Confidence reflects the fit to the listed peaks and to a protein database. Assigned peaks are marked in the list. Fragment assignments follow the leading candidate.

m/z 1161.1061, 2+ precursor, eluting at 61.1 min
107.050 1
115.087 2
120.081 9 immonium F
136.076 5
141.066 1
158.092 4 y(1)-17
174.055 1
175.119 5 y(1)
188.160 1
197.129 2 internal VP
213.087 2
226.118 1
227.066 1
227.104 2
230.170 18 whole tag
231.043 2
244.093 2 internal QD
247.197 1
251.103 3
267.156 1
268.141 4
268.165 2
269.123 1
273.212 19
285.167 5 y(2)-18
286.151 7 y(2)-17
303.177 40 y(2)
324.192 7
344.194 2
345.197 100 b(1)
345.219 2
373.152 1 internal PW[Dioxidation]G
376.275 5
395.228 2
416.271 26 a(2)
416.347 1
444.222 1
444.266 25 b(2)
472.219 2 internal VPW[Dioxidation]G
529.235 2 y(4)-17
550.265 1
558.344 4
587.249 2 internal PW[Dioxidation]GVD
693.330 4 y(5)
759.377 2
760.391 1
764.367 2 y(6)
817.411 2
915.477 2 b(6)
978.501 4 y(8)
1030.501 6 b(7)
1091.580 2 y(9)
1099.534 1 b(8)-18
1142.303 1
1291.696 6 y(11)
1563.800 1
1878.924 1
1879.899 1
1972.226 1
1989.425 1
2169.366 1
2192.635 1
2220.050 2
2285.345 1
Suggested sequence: [TMT6plex]-DVPW[Dioxidation]GVDSLITLAFQDQR
Chance of being right: 0.85
Close rivals: -
Modifications: a TMT 6/10/11-plex tag on the N-terminus and dioxidation on W4
Calculated mass: 2320.1902 Da
Mass error: +3.2 ppm
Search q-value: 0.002
From protein: Fascin (Fscn1, Q61553)
Residues: 168-185
Organism: Mus musculus
Residues the ladder does not order: P3-V6, S8-L9, T11-L12, F14-D16

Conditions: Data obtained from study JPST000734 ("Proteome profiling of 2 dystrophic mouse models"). Sample source (organism): Mus musculus. The sample: strain: C57BL/6 background; material: tibialis anterior muscle; health: mixed: healthy and Duchenne muscular dystrophy models; multiplexed genotypes: wild type, mdx, mdx52 (3 mice each); fraction: IEF fraction 06. Protease used: trypsin. The instrument in this experiment was Q Exactive; ions were fragmented by HCD.